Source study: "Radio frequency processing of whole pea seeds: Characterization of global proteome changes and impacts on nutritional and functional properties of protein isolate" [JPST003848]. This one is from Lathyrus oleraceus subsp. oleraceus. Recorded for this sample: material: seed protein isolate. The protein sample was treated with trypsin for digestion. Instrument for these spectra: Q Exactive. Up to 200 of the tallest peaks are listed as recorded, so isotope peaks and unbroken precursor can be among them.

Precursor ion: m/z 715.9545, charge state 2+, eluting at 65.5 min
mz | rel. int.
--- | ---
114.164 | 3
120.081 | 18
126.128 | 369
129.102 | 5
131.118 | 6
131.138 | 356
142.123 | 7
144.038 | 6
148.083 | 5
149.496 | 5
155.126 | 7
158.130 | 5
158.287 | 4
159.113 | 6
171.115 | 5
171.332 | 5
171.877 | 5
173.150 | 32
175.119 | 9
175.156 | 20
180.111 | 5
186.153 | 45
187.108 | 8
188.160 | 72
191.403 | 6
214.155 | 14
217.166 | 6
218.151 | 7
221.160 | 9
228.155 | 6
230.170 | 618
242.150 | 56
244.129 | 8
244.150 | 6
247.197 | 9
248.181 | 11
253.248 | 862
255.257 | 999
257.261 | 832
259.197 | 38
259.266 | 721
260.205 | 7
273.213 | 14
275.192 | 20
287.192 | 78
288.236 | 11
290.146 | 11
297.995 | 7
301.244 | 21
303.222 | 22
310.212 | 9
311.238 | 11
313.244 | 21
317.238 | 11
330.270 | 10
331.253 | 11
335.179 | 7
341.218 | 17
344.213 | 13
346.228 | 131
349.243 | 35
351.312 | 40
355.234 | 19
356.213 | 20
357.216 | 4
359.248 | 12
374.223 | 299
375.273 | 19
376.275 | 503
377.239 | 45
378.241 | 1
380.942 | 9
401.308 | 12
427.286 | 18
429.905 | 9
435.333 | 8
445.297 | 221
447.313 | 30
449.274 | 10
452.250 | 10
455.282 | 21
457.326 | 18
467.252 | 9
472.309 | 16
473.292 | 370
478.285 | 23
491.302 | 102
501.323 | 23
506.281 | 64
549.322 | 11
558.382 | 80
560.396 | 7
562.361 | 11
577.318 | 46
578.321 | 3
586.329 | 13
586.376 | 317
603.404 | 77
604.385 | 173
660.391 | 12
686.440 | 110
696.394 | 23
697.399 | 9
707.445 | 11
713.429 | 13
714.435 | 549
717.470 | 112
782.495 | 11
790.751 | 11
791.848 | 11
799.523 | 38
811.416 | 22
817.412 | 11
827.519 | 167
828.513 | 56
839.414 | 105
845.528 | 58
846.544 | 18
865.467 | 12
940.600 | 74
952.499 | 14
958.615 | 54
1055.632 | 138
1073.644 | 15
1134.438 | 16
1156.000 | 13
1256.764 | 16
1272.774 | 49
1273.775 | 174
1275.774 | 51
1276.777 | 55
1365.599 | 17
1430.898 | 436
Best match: [TMT6plex]-GSVLQILDK[TMT6plex]
Estimated probability: 99%
Runners-up: none
Modifications: a TMT 6/10/11-plex tag on the N-terminus and a TMT 6/10/11-plex tag on K9
Chemical formula: C59[13C]8H117N13[15N]2O18
Taxon: Pisum sativum
Identified fragments: {"376.28": "y1", "491.30": "y2", "604.39": "y3", "845.53": "y5", "958.62": "y6", "287.19": "b1", "374.22": "b2", "473.29": "b3", "586.38": "b4", "827.52": "b6", "940.60": "b7", "1055.63": "b8", "359.25": "y1-NH3", "356.21": "b2-H2O", "455.28": "b3-H2O", "259.20": "a1", "346.23": "a2", "445.30": "a3", "558.38": "a4", "799.52": "a6", "707.45": "parent-NH3++", "1430.90": "parent", "341.22": "VLQ internal", "355.23": "LQI internal", "230.17": "tag ion", "126.13": "reporter ion", "131.14": "reporter ion", "357.22": "b2-H2O iso1"}